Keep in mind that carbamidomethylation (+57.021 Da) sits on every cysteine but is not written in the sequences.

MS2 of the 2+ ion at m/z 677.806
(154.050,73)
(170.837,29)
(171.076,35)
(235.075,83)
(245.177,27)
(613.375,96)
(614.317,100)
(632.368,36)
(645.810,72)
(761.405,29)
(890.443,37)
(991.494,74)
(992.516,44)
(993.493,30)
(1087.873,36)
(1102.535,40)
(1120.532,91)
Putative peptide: SM[Oxidation]ETEEVKEEK (99%)
Modifications: oxidation on M2
Cleavages seen: 5 of 10
Organism: Aquifex aeolicus
Measured neutral mass: 1353.597 Da
Order not shown by the fragments: S1-M2, V7-K11
Fragment matches:
| m/z | ion |
|---|---|
| 632.368 | y5 |
| 761.405 | y6 |
| 890.443 | y7 |
| 991.494 | y8 |
| 1120.532 | y9 |
| 235.075 | b2 |
| 1102.535 | y9-H2O |
| 171.076 | b2-CH4SO |
| 645.810 | parent-CH4SO^2+ |

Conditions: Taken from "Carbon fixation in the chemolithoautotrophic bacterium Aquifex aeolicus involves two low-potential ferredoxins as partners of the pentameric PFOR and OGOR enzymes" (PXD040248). Sampled organism(s): Aquifex aeolicus. The digestion used trypsin. The fragmentation method was HCD, and the measurements were made on Q Exactive.